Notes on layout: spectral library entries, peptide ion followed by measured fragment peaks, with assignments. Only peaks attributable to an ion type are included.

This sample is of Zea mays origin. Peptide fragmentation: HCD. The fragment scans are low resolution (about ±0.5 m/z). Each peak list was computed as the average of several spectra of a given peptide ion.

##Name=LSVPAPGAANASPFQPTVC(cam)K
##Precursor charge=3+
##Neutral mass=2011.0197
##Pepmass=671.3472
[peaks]
1063.6(29) y9
977.6(27) y8 iso1
976.6(87) y8
879.6(30) y7
773.1(55) y15^2
746.5(44) b9-H2O
732.5(28) y6
660.5(29) y12^2
605.5(28) y5 iso1
604.4(100) y5
307.2(31) y2
282.3(26) b3-H2O
272.2(38) a3
201.2(36) b2
183.3(26) b2-H2O
147.1(44) y1
//
Conf.: 0.99